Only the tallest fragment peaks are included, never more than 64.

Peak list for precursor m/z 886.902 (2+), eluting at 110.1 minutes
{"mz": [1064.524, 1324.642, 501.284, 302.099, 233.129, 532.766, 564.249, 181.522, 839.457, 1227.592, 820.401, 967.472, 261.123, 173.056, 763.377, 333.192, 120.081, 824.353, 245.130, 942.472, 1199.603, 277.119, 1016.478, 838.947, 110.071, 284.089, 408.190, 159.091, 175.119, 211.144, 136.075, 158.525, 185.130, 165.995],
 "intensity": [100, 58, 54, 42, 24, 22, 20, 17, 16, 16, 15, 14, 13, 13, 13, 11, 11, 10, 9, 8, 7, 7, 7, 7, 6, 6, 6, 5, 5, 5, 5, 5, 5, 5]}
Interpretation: DGEFPYPFGFDPAWK
Confidence in the match: almost certain
Share of listed intensity explained: 81%
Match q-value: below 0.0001
From protein: V-type proton ATPase subunit a (TGME49_232830, A0A125YQ93)
Position in protein: 551-565
Precursor neutral mass: 1771.789 Da
Order taken from the database: D1-G2, F10-D11, P12-A13, W14-K15
Peak assignments:
m/z 333.192: y2
m/z 501.284: y4
m/z 763.377: y6
m/z 820.401: y7
m/z 967.472: y8
m/z 1064.524: y9
m/z 532.766: y9^2+
m/z 1227.592: y10
m/z 1324.642: y11
m/z 173.056: b2
m/z 302.099: b3
m/z 284.089: b3-H2O
m/z 233.129: int. PY-CO
m/z 245.130: int. FP
m/z 261.123: int. PY
m/z 277.119: int. EF
m/z 564.249: int. PFGFD
m/z 120.081: imm F
m/z 136.075: imm Y
m/z 159.091: imm W

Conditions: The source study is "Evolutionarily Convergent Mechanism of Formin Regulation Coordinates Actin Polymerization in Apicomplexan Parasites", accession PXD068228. Organism(s): Toxoplasma gondii ME49. Conditions of this sample: strain: ME49; extract: in-gel tryptic digest. Proteolysis: trypsin. Spectra from Orbitrap Eclipse.